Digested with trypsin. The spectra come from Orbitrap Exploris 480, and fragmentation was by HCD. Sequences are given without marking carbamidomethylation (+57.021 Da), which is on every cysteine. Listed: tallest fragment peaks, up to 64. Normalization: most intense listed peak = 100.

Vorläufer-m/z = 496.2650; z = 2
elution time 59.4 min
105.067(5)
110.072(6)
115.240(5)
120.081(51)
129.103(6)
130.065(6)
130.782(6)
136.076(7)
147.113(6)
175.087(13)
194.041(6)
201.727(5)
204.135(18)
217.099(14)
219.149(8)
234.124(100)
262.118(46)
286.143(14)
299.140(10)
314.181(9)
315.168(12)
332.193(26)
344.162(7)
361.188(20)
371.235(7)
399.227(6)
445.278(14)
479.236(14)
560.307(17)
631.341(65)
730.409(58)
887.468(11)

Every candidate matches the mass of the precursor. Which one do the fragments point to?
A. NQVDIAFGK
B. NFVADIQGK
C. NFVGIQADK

The answer is B, NFVADIQGK. Matched ions (b and y): 2 for A, 9 for B and 5 for C.

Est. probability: 0.99
Identified fragments: 234.124 [a2], 631.341 [y6], 730.409 [y7], 120.081 [imm. F], 262.118 [b2], 332.193 [y3], 361.188 [b3], 204.135 [y2], 560.307 [y5], 286.143 [VAD internal], 445.278 [y4], 315.168 [y3-NH3], 314.181 [y3-H2O], 344.162 [b3-NH3], 129.103 [y1-H2O], 147.113 [y1], 399.227 [VADI internal]